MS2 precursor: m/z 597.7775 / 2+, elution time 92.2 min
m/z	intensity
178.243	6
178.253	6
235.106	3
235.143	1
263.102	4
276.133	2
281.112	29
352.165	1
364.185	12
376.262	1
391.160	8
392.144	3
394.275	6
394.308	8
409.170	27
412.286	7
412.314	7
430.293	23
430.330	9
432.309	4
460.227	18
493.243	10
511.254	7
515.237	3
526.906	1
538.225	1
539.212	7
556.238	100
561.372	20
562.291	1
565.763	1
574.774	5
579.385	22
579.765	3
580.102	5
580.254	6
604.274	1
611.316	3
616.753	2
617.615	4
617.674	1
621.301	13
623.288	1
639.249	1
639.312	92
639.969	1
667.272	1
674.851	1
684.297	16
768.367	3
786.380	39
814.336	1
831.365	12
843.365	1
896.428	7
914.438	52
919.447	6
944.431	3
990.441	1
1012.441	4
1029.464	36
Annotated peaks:
ion	m/z
y4	556.24
b5	639.31
b7	914.44
b6	786.38
b8	1029.46
y2	281.11
y3	409.17
y5	684.30
b5-18	621.30
b3	364.19
y6	831.37
b4-18	493.24
y3-18	391.16
b7-18	896.43
y4-17	539.21
b4	511.25
y2-18	263.10
b8-17	1012.44
y3-17	392.14
b6-18	768.37
a5	611.32
int FQ	276.13
y5-17	667.27
y6-17	814.34
y4-18	538.23
a2	235.14
Sequence: VYTFQFQDF
Reliability: 0.99
Modifications: none
Mass error: +0.9 ppm
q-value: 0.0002
Protein match: Piezo-type mechanosensitive ion channel component 1 (PIEZO1, Q92508)
Protein's organism: Homo sapiens

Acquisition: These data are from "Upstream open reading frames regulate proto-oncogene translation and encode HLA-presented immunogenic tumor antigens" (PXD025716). Species: Homo sapiens. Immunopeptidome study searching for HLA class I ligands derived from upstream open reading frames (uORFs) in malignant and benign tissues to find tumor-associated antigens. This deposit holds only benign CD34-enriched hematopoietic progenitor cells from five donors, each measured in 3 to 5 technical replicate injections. The sample: material: CD34-enriched hematopoietic progenitor cells from mobilized blood; clinical group: benign (no hematological malignancy); extract: HLA class I peptides (W6/32 immunoaffinity); method: nano-LC-MS/MS, Orbitrap Fusion Lumos, CID, positive. Prep note: protease digestion skipped. Fragmentation | CID.